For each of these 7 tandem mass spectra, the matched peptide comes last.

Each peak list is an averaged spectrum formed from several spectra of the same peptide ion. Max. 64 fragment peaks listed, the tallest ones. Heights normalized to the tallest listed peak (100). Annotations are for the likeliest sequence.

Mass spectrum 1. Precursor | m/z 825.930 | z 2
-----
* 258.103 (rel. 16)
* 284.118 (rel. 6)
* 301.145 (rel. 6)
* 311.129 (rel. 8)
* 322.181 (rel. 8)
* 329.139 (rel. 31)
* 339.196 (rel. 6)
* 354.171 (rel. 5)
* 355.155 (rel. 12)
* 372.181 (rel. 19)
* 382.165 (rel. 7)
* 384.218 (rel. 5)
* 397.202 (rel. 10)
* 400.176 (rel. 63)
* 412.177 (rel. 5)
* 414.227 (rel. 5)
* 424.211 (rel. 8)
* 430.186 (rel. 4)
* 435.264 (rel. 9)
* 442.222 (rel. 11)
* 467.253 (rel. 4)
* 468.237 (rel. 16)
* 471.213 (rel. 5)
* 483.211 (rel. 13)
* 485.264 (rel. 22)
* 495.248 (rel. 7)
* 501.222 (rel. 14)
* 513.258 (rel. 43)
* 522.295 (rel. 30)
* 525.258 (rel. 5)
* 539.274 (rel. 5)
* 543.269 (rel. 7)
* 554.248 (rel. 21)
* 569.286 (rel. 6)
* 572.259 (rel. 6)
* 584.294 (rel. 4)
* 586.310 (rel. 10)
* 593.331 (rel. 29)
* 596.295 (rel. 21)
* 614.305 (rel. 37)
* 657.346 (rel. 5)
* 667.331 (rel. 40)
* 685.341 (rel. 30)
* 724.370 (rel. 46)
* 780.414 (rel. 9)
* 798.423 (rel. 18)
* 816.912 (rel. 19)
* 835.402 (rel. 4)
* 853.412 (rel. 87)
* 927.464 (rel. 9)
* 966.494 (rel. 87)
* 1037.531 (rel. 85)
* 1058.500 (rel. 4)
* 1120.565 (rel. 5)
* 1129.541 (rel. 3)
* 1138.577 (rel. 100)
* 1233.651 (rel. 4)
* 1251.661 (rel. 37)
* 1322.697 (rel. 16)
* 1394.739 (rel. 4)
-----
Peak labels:
mz,ion
322.181,y2
435.264,y3
522.295,y4
593.331,y5
724.370,y6
853.412,y7
966.494,y8
1037.531,y9
1138.577,y10
1251.661,y11
1322.697,y12
258.103,b3
329.139,b4
400.176,b5
513.258,b6
614.305,b7
685.341,b8
798.423,b9
927.464,b10
1058.500,b11
1129.541,b12
835.402,y7-H2O
1120.565,y10-H2O
1233.651,y11-H2O
311.129,b4-H2O
382.165,b5-H2O
495.248,b6-H2O
596.295,b7-H2O
667.331,b8-H2O
780.414,b9-H2O
301.145,a4
372.181,a5
485.264,a6
586.310,a7
657.346,a8
816.912,precursor-H2O²⁺
Possible peptides:
* GAEAALTAIEMASLFR, probability 99%
Modified residues: none; Elemental formula: C72H119N19O23S; Order not shown by the fragments: G1-E3, F15-R16

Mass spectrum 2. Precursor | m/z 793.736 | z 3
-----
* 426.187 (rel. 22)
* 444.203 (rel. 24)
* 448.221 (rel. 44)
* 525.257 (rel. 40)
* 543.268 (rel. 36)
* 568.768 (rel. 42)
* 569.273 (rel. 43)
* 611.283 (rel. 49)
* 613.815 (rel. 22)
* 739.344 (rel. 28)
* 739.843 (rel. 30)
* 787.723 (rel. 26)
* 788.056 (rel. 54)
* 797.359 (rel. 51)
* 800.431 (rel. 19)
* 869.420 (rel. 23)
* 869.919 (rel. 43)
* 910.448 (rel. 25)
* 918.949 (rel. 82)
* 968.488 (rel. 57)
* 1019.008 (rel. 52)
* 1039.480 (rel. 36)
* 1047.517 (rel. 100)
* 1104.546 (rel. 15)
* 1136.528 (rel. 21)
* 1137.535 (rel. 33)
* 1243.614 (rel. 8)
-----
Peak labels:
mz,ion
448.221,y3
611.283,y4
797.359,y5
910.448,y6
1039.480,y7
1136.528,y8
568.768,y8²⁺
739.344,y11²⁺
869.420,y13²⁺
918.949,y14²⁺
968.488,y15²⁺
1019.008,y16²⁺
1047.517,y17²⁺
444.203,b5
543.268,b6
1243.614,b12
426.187,b5-H2O
525.257,b6-H2O
787.723,precursor-H2O³⁺
788.056,precursor-NH3³⁺
569.273,y8²⁺+i
739.843,y11²⁺+i
869.919,y13²⁺+i
Possible peptides:
* GDLGTVVFLHGFPEIWYSWR, probability 99%
Modified residues: none; Elemental formula: C116H159N27O28; Order not shown by the fragments: G1-L3, F8-L9, H10-F12, S18-R20

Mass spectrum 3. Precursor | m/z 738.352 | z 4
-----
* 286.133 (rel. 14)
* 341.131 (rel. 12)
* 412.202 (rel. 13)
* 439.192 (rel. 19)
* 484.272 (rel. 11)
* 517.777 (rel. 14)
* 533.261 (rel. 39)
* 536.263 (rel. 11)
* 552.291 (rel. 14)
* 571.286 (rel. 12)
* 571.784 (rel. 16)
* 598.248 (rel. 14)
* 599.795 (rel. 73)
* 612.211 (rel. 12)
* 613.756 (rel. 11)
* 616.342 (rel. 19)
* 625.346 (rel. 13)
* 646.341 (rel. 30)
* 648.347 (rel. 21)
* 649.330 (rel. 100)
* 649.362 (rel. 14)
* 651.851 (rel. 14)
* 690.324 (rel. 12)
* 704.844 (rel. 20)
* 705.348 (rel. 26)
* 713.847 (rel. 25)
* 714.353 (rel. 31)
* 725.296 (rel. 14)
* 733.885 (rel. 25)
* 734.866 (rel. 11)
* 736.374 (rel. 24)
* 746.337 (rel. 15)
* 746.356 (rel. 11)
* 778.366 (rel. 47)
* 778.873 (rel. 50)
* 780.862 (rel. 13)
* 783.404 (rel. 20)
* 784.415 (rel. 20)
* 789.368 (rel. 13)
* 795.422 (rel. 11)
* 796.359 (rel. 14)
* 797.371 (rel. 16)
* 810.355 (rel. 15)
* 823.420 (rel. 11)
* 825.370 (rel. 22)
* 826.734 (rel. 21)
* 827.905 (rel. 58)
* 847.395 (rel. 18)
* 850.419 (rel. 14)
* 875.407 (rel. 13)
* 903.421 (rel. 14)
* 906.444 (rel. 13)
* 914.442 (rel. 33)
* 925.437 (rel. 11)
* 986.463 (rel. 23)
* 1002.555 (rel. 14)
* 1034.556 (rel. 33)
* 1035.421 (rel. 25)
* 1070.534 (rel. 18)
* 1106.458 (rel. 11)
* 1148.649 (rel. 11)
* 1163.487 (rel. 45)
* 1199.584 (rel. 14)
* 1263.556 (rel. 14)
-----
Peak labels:
mz,ion
533.261,y5
646.341,y6
783.404,y7
914.442,y8
1070.534,y10
571.286,y11²⁺
599.795,y12²⁺
649.330,y13²⁺
713.847,y14²⁺
778.366,y15²⁺
827.905,y16²⁺
826.734,y24³⁺
704.844,y14-H2O²⁺
705.348,y14-NH3²⁺
286.133,internal EVG
571.784,y11²⁺+i
714.353,y14²⁺+i
778.873,y15²⁺+i
784.415,y7+i
Possible peptides:
* EPM(+15.99)VIGHEC(+57.02)AGVVEEVGAGVMHLSVGDR, probability 85%
Modified residues: oxidation on M3 and carbamidomethylation on C9; Elemental formula: C123H200N36O42S3; Order not shown by the fragments: E1-V4, I5-V12, G19-V20, S24-R28

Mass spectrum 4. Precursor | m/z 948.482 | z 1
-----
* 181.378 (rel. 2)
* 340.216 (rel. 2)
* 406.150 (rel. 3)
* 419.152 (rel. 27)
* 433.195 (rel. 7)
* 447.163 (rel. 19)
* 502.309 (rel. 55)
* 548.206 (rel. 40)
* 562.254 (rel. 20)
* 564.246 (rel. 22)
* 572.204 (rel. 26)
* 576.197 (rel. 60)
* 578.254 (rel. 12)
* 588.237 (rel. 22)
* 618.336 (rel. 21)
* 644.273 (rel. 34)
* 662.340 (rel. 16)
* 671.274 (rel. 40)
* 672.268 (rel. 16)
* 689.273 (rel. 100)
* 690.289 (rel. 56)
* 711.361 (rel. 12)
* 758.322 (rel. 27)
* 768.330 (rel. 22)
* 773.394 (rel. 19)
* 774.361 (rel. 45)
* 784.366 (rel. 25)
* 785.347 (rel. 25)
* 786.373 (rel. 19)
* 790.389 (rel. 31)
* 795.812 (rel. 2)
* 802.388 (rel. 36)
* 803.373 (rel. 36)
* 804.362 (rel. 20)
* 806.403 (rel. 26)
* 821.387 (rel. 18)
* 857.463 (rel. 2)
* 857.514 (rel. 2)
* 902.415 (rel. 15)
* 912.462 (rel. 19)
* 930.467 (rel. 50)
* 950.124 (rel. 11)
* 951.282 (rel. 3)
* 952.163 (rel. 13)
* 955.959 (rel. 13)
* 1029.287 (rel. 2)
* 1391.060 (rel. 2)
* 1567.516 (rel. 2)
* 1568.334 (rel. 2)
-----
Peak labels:
mz,ion
502.309,y4
662.340,y5
790.389,y6
447.163,b4
576.197,b5
689.273,b6
802.388,b7
773.394,y6-NH3
671.274,b6-H2O
672.268,b6-NH3
784.366,b7-H2O
785.347,b7-NH3
548.206,a5
774.361,a7
930.467,precursor-H2O
Possible peptides:
* GTQC(+57.02)ELIK, probability 99%
Modified residues: carbamidomethylation on C4; Elemental formula: C39H69N11O14S; Order not shown by the fragments: G1-T2

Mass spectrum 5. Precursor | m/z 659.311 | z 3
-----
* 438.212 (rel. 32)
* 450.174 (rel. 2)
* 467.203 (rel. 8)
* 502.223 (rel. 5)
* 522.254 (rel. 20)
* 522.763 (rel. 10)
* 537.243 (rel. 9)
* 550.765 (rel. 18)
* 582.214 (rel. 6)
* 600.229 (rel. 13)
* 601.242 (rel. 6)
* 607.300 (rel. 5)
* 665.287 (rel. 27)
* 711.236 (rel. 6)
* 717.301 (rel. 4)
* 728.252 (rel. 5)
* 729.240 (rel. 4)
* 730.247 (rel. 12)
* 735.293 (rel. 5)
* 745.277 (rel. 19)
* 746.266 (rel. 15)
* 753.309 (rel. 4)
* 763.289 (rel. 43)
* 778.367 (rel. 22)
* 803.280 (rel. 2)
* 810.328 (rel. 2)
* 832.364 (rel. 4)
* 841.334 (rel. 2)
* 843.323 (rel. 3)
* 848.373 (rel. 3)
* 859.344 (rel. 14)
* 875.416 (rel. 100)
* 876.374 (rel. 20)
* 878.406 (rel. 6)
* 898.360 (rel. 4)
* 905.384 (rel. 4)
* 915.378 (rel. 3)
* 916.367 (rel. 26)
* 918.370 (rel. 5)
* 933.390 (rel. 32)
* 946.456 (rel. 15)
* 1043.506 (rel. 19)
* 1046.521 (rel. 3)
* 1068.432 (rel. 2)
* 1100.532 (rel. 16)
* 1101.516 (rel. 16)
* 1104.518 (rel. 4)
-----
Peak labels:
mz,ion
665.287,y5
778.367,y6
875.416,y7
438.212,y7²⁺
946.456,y8
1043.506,y9
522.254,y9²⁺
1100.532,y10
550.765,y10²⁺
607.300,y11²⁺
600.229,b5
763.289,b6
876.374,b7
933.390,b8
582.214,b5-H2O
745.277,b6-H2O
746.266,b6-NH3
859.344,b7-NH3
915.378,b8-H2O
916.367,b8-NH3
735.293,a6
848.373,a7
522.763,y9²⁺+i
601.242,b5+i
Possible peptides:
* ENNQNYLGPAPLEEMTR, probability 99%
Modified residues: none; Elemental formula: C83H130N24O30S; Order not shown by the fragments: E1-N5, E13-R17

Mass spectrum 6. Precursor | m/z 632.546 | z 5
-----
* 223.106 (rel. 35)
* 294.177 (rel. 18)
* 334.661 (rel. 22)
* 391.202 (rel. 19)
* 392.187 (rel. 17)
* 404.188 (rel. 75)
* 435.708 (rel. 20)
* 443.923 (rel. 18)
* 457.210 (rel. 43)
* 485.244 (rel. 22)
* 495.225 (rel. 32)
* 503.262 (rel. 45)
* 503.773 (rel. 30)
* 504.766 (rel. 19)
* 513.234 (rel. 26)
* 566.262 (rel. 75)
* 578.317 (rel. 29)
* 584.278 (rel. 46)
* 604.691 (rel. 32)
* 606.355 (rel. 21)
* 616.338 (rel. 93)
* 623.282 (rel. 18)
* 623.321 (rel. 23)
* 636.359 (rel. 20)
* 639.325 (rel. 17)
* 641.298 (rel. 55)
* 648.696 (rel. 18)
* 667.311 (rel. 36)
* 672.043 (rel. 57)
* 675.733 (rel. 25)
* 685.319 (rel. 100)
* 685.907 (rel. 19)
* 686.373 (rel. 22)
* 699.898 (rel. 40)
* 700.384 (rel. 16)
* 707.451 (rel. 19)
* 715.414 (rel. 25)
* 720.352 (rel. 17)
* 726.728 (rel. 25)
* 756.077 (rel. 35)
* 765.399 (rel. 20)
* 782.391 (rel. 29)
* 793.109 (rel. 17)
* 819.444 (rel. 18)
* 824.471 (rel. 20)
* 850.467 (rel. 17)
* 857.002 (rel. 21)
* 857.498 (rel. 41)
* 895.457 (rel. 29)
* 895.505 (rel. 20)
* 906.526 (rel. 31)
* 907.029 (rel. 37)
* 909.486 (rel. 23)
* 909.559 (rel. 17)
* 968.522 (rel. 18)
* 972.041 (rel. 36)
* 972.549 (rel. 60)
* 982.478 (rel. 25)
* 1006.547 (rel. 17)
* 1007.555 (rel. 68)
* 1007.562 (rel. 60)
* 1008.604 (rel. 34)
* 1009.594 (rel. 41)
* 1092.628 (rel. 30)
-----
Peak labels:
mz,ion
404.188,y3
503.262,y4
616.338,y5
715.414,y6
909.486,y8
1006.547,y9
503.773,y9²⁺
443.923,y12³⁺
857.002,y15²⁺
906.526,y16²⁺
604.691,y16³⁺
972.041,y17²⁺
1007.562,y18²⁺
672.043,y18³⁺
793.109,y21³⁺
513.234,b4
584.278,b5
685.319,b6
782.391,b7
895.457,b8
982.478,b9
485.244,y4-H2O
495.225,b4-H2O
566.262,b5-H2O
667.311,b6-H2O
391.202,internal PGHV
457.210,internal FHAT
857.498,y15²⁺+i
907.029,y16²⁺+i
972.549,y17²⁺+i
Possible peptides:
* EVFHATPLSYAMVNLRPLLPGHVLVC(+57.02)PK, probability 99%
Modified residues: carbamidomethylation on C26; Elemental formula: C146H232N38O36S2; Order not shown by the fragments: E1-H4, N14-R16, P17-L19, G21-H22, C26-K28

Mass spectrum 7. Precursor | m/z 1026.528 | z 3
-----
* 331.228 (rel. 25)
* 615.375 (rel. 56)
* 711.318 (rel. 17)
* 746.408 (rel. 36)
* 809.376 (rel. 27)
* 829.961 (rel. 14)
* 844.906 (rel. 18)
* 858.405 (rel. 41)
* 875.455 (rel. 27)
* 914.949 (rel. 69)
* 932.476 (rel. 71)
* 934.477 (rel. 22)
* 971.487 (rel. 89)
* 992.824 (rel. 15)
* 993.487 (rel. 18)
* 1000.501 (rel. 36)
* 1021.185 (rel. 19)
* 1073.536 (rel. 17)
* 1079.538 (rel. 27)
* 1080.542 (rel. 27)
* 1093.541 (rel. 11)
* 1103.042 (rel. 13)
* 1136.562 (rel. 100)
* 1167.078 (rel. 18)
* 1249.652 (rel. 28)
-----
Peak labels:
mz,ion
331.228,y3
615.375,y6
746.408,y7
875.455,y8
932.476,y9
1079.538,y10
1136.562,y11
1249.652,y12
858.405,b16²⁺
914.949,b17²⁺
971.487,b18²⁺
1073.536,b20²⁺
1093.541,b21-NH3²⁺
1080.542,y10+i
Possible peptides:
* EKPAEMVNYGATEPVVILGFGEMGQVLAK, probability 90%
Modified residues: none; Elemental formula: C138H221N33O42S2; Order not shown by the fragments: E1-V16, G24-V26, L27-K29

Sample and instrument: Sample: Zea mays. Fragmented by CID.